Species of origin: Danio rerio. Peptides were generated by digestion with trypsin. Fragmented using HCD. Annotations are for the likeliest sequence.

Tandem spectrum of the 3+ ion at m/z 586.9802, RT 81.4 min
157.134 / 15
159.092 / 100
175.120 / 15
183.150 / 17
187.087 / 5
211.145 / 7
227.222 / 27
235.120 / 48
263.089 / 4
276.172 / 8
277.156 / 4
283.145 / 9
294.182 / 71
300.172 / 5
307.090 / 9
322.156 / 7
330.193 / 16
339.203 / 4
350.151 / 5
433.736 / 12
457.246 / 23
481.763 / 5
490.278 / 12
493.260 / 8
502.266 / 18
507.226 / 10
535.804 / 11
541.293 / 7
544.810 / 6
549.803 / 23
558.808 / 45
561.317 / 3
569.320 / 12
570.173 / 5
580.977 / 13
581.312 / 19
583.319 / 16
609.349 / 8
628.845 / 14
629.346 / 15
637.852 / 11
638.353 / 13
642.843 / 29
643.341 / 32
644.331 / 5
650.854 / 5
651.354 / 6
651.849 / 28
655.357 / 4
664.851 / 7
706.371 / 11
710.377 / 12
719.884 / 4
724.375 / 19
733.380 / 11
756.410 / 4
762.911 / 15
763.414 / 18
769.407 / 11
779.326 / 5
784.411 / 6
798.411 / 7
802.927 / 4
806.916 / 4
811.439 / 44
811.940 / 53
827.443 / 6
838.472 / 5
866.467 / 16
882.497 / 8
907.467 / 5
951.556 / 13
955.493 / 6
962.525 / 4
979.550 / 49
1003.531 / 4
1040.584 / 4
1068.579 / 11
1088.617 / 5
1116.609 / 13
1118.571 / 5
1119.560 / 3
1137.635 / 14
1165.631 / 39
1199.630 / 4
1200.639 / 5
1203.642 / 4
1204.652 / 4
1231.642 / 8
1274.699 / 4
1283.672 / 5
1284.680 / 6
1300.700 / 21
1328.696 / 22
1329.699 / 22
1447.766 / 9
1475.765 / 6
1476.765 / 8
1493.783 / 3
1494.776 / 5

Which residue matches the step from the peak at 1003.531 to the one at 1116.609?
That is a gap of 113.078, so it matches leucine or isoleucine (L/I) (residue mass 113.084).

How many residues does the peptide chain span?
13 residues in total.

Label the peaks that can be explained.
159.092 -> imm. W; 183.150 -> internal-PL-CO; 211.145 -> internal-PL; 235.120 -> b2; 276.172 -> y2-H2O; 277.156 -> y2-NH3; 294.182 -> y2; 300.172 -> internal-LW; 322.156 -> internal-WY-CO; 330.193 -> b3-H2O; 339.203 -> internal-PLQ; 350.151 -> internal-WY; 457.246 -> y3; 493.260 -> b8-H2O++; 502.266 -> b8++; 541.293 -> y12+++; 549.803 -> b9-H2O++; 558.808 -> b9++; 580.977 -> p-H2O+++; 581.312 -> p-H2O+++ iso1; 609.349 -> internal-PLQNR; 642.843 -> b10-H2O++; 643.341 -> b10-NH3++; 651.849 -> b10++; 706.371 -> y10++; 724.375 -> b11-H2O++; 733.380 -> b11++; 756.410 -> y5; 762.911 -> y11++; 763.414 -> y11++ iso1; 802.927 -> y12-NH3++; 806.916 -> b12++; 811.439 -> y12++; 811.940 -> y12++ iso1; 827.443 -> y6; 1003.531 -> b8; 1088.617 -> a9; 1116.609 -> b9; 1283.672 -> y9; 1284.680 -> b10-H2O

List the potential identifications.
HPLQNRWALWYFK
Conf.: very high
Alternatives: none close